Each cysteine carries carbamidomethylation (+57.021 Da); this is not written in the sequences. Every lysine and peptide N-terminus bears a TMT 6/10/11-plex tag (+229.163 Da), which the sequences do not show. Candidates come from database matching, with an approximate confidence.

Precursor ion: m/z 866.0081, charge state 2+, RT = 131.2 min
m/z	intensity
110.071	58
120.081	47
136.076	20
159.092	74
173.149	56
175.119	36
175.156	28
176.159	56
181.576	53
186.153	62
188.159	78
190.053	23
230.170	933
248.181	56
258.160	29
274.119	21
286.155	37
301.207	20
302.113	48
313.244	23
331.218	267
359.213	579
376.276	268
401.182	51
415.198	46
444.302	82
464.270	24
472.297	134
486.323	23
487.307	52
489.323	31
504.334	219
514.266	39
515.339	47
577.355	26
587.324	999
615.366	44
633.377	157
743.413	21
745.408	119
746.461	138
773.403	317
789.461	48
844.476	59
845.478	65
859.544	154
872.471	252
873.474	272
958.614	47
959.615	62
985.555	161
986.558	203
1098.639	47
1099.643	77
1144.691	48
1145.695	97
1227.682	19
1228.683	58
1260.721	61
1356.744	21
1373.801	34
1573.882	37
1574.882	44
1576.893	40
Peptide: EIDWVLLEQK - 99%
Modified residues: only the fixed ones
Formula: C75[13C]8H133N15[15N]2O22
Precursor mass error: -0.2 ppm
Intensity explained: 78%
Bonds covered: 9 of 9
Source protein: Protein kinase C epsilon type (Prkce, P16054)
Protein positions: 670-679
Species: Mus musculus
Precursor neutral mass: 1730.002 Da
Fragment assignments: 159.09 imm(W), 230.17 whole tag, 258.16 internal WV-CO, 274.12 internal DW-CO, 286.16 internal WV, 302.11 internal DW, 331.22 a1+, 359.21 b1+, 376.28 y1+, 401.18 internal DWV, 415.20 internal IDW, 444.30 a2+, 472.30 b2+, 486.32 y2-H2O+, 487.31 y2-NH3+, 504.33 y2+, 514.27 internal IDWV, 587.32 b3+, 615.37 y3-H2O+, 633.38 y3+, 745.41 a4+, 746.46 y4+, 773.40 b4+, 844.48 a5+, 859.54 y5+, 872.47 b5+, 873.47 b5+ isotope, 958.61 y6+, 985.56 b6+, 1098.64 b7+, 1144.69 y7+, 1227.68 b8+

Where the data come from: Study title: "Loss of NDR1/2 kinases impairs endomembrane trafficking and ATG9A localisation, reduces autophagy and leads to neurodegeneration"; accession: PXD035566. In terms of species, the sample is from Mus musculus. Experimental condition: strain: C57BL/6J background; material: hippocampus; time: postnatal day 20; extract: total proteome (phospho-enrichment flow-through), high-pH reversed-phase fraction; tmt mix: 5 control and 5 Ndr1/2 double knockout hippocampi; fraction: high-pH fraction 4. Protease: trypsin. Precursors were fragmented using HCD; instrument: Orbitrap Eclipse.